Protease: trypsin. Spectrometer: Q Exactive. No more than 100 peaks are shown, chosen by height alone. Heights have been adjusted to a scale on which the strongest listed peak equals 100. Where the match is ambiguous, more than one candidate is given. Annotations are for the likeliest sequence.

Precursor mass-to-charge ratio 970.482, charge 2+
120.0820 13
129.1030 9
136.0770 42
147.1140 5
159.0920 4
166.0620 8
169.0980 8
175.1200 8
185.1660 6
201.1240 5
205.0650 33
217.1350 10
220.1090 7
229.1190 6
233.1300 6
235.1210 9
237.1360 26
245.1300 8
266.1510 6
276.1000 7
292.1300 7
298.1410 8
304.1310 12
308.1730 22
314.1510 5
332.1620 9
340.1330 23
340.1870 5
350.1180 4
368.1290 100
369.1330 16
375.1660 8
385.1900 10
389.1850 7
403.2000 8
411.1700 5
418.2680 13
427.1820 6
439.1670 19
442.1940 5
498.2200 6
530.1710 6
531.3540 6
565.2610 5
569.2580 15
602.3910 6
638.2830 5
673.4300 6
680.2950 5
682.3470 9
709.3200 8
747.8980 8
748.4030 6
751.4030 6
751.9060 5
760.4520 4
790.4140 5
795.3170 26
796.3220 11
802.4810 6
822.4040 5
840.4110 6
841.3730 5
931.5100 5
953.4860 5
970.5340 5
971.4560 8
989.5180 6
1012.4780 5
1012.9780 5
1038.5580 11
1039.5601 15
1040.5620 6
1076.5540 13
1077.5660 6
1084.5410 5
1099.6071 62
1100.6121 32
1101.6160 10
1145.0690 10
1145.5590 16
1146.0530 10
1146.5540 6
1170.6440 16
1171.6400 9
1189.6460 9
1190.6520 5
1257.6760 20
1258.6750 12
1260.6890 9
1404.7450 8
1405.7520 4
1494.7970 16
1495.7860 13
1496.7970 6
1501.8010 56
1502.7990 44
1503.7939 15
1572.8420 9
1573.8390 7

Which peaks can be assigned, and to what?
120.0820 → imm F
129.1030 → y1-H2O+
136.0770 → imm Y
147.1140 → y1+
169.0980 → internal AP
201.1240 → internal IS
205.0650 → b2+
217.1350 → internal PF-CO
245.1300 → internal PF
292.1300 → internal GYA
298.1410 → internal PAE
304.1310 → b3-CH4SO+
332.1620 → internal YAP
340.1330 → a3+
350.1180 → b3-H2O+
368.1290 → b3+
369.1330 → b3+ M+1
375.1660 → b4-CH4SO+
389.1850 → internal GYAP
403.2000 → internal APFS
411.1700 → a4+
418.2680 → y4+
427.1820 → internal PAEE
439.1670 → b4+
498.2200 → internal PAEEA
531.3540 → y5+
569.2580 → internal PAEEAA
602.3910 → y6+
673.4300 → y7+
751.4030 → y15++
751.9060 → y15++ M+1
931.5100 → y9+
1099.6071 → y11+
1100.6121 → y11+ M+1
1101.6160 → y11+ M+2
1170.6440 → y12+
1171.6400 → y12+ M+1
1257.6760 → y13+
1258.6750 → y13+ M+1
1404.7450 → y14+
1405.7520 → y14+ M+1
1501.8010 → y15+
1502.7990 → y15+ M+1
1503.7939 → y15+ M+2
1572.8420 → y16+
1573.8390 → y16+ M+1

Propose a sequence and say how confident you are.
M(ox)GYAPFSAPAEEAAISALK
Est. probability: 0.99
Other contenders: -